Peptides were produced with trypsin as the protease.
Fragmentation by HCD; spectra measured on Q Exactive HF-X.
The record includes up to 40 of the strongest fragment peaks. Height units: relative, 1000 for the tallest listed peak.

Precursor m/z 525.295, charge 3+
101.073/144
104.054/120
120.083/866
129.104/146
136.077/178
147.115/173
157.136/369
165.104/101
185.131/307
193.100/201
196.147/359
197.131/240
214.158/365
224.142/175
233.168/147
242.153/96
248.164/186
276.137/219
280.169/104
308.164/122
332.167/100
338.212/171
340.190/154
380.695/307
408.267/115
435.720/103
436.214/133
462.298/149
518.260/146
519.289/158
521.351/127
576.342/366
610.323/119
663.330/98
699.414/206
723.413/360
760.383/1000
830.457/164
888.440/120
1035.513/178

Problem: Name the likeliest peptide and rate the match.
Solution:
* QIIAIFQPHTYSR (0.99)

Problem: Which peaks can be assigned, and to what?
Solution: 101.073 a1+, 120.083 immonium F, 136.077 immonium Y, 157.136 int IA-CO, 185.131 int IA, 214.158 a2+, 224.142 b2-H2O+, 242.153 b2+, 276.137 int FQ, 332.167 y5++, 338.212 b3-NH3+, 380.695 y6++, 408.267 b4-H2O+, 435.720 y7-H2O++, 436.214 y7-NH3++, 518.260 y8++, 519.289 p-H2O+++, 521.351 b5-H2O+, 610.323 y10++, 663.330 y5+, 723.413 y12++, 760.383 y6+, 888.440 y7+, 1035.513 y8+

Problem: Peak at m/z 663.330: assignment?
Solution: The signal at m/z 663.330 is annotated y5+: the last 5 residues (HTYSR), charge 1+.

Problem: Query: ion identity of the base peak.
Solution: The signal at m/z 760.383 corresponds to y6+, namely the last 6 residues (PHTYSR), charge 1+.

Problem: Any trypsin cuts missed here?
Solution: Zero.